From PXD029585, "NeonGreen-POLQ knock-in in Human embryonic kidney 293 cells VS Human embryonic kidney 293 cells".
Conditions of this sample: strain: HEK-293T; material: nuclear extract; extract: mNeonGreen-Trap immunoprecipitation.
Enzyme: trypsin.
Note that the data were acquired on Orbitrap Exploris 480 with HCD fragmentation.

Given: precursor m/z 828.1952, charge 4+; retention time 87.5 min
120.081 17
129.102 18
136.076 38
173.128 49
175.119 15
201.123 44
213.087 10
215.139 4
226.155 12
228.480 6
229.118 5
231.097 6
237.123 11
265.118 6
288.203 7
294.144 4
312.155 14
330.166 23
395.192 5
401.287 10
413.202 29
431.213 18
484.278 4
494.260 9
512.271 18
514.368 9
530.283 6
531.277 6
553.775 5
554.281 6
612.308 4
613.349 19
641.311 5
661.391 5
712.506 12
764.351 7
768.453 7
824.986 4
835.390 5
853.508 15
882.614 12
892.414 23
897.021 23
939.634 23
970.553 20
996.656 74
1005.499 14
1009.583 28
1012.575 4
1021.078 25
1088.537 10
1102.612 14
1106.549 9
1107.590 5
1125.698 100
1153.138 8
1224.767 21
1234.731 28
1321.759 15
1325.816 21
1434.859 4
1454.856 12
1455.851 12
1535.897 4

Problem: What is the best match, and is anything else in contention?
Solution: KQATYGDAGLTYTFSGLTLSPKPWIPVLER (prob. 99%)

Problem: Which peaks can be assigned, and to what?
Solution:
136.076	imm. Y
1009.583	y8
1234.731	y10
1021.078	y18++
892.414	b9
897.021	y16++
970.553	y17++
120.081	b2-H2O++
175.119	y1
853.508	y15++
1321.759	y11
1102.612	y19++
1005.499	b10
1088.537	b11-H2O
1106.549	b11
1153.138	y20++
768.453	y13++
764.351	b7
554.281	b11++ iso1
553.775	b11++
661.391	y11++
835.390	b8
1535.897	y13
1434.859	y12
824.986	y14++
1012.575	y18-NH3++
Apparently also in the isolation window: TVETVEGGGLVVILLR (2+), giving b2 201.123, y2 288.203, b3 330.166, y3 401.287, b4 431.213, y4 514.368, b5 530.283, y6 712.506, y8 882.614, y9 939.634, y10 996.656, y11 1125.698, y12 1224.767, y13 1325.816, y14 1454.856